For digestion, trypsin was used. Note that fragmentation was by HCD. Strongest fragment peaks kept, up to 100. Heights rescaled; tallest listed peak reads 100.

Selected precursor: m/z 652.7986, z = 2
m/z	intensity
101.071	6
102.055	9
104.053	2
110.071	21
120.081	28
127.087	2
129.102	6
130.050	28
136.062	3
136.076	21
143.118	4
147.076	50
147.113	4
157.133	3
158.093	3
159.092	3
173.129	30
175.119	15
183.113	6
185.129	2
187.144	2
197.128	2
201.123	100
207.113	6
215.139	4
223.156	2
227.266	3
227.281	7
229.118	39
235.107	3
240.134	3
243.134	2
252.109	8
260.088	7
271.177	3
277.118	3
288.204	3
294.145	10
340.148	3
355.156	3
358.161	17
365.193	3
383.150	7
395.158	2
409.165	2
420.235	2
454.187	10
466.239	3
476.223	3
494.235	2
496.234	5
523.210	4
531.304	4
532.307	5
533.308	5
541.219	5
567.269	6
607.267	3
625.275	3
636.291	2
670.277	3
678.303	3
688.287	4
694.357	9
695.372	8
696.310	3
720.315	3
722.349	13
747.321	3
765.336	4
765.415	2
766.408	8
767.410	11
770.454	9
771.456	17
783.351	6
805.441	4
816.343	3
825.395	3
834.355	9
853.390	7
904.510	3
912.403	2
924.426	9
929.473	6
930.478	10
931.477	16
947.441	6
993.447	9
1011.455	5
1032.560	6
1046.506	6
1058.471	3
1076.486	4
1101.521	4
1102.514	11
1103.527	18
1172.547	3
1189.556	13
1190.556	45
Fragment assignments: 101.071 = imm. Q; 102.055 = imm. E; 104.053 = imm. M; 110.071 = imm. H; 120.081 = imm. F; 130.050 = y1-17; 147.076 = y1; 201.123 = a2; 207.113 = SF-28 internal; 215.139 = LE-28 internal; 229.118 = b2; 235.107 = SF internal; 243.134 = LE internal; 252.109 = GGH internal; 277.118 = y2-17; 294.145 = y2; 340.148 = b3-18; 358.161 = b3; 365.193 = LGGH internal; 383.150 = GGHM internal; 409.165 = y8-17^2; 694.357 = a7; 720.315 = y6; 722.349 = b7; 816.343 = y8-18; 825.395 = a8; 834.355 = y8; 853.390 = b8; 924.426 = b9; 947.441 = y9; 993.447 = b10-18; 1011.455 = b10; 1058.471 = y10-18; 1076.486 = y10; 1172.547 = y11-17
Peptide: DLELGGHMASFQ, fairly high, 90%
Mods: none
Chemical formula: C56H85N15O19S
Calculated monoisotopic mass: 1303.5867 Da
Mass error: -3.1 ppm
Share of listed intensity explained: 51%
Order not fixed by the main ion series: D1-L2